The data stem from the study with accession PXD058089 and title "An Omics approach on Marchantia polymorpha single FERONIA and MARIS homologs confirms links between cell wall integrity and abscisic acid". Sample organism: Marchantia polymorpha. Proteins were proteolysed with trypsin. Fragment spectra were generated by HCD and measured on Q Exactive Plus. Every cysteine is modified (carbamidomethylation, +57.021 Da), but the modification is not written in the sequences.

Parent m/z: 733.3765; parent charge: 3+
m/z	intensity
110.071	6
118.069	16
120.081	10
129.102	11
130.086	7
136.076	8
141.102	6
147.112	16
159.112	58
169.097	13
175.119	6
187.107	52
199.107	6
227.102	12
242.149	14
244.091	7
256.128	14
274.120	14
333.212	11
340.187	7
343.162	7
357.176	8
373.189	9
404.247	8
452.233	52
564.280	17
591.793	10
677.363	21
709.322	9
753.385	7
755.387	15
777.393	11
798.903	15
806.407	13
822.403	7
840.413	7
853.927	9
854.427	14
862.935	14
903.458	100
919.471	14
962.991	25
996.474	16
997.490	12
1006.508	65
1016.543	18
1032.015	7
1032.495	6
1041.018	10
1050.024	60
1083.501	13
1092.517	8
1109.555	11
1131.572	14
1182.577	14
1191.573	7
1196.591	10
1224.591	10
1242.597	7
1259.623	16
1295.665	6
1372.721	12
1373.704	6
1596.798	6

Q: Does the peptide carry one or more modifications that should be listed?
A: No, none to report.

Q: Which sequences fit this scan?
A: VSSSIQSHLQDLPELCASVK
Chance of being right: 99%

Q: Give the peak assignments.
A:
  903.458 y8
  1006.508 y18^2+
  1050.024 y19^2+
  159.112 a2
  187.107 b2
  452.233 y8^2+
  962.991 y17^2+
  677.363 y6
  1016.543 y9
  564.280 y5
  1259.623 y11
  147.112 y1
  755.387 y13^2+
  798.903 y14^2+
  1131.572 y10
  862.935 y15^2+
  242.149 internal-IQ
  854.427 y15-NH3^2+
  919.471 y16^2+
  1182.577 b11
  256.128 b3-H2O
  274.120 internal-LC
  169.097 b2-H2O
  806.407 y7
  1372.721 y12
  227.102 internal-PE
  997.490 y18-H2O^2+
  129.102 y1-H2O
  333.212 y3
  591.793 b11^2+
  1041.018 y19-H2O^2+
  853.927 y15-H2O^2+
  357.176 internal-LQD
  404.247 y4
  343.162 b4-H2O
  244.091 internal-QD
  130.086 y1-NH3
  1242.597 y11-NH3
  340.187 internal-LPE
  1596.798 y14
  110.071 H immonium
  199.107 internal-PE-CO
  1295.665 b12

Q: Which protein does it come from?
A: Glutaredoxin domain-containing protein (AXG93_773s1130, A0A176WA22), residues 123 to 142 (not unique: other genes encoding it, 1).

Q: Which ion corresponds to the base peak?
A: Identity of m/z 903.458: y8 - the last 8 residues (PELCASVK), charge 1+.